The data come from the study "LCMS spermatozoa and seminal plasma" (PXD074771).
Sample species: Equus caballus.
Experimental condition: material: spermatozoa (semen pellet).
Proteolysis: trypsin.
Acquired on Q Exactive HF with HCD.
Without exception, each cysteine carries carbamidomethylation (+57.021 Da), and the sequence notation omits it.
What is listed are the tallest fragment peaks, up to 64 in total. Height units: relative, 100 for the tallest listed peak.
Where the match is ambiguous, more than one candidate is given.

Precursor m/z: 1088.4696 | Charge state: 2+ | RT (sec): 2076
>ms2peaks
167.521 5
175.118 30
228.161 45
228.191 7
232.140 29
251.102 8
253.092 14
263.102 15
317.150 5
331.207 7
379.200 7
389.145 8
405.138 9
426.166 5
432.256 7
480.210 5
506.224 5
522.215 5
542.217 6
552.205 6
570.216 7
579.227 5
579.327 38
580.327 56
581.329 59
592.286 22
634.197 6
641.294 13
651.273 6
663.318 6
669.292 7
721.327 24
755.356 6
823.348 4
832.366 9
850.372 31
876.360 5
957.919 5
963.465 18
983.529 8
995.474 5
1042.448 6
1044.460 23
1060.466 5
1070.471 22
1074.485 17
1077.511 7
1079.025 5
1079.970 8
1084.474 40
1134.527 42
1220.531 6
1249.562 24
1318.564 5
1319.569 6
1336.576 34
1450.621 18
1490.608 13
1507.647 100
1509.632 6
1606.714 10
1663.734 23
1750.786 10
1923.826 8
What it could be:
#1 FDYSGVGNSDGNLEECTVGR | 99%
Elemental formula: C89H134N26O36S; Calculated monoisotopic mass: 2174.9175 Da; Explained intensity: 55%; Cleavages seen: 18 of 19; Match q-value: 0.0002; Residues the ladder does not order: F1-D2
Peak labels: 1507.647 y14, 1134.527 y10, 1336.576 y12, 850.372 y7, 175.118 y1, 232.140 y2, 1249.562 y11, 721.327 y6, 1663.734 y16, 592.286 y5, 963.465 y8, 1450.621 y13, 263.102 b2, 1490.608 y14-NH3, 641.294 a6, 1750.786 y17, 1606.714 y15, 832.366 y16^2, 251.102 internal YS, 1079.970 p-NH3^2, 1077.511 y9, 432.256 y4, 331.207 y3, 570.216 b5, 669.292 b6, 1319.569 y12-NH3, 651.273 b6-H2O, 552.205 b5-H2O, 1060.466 y9-NH3, 426.166 b3, 1318.564 y12-H2O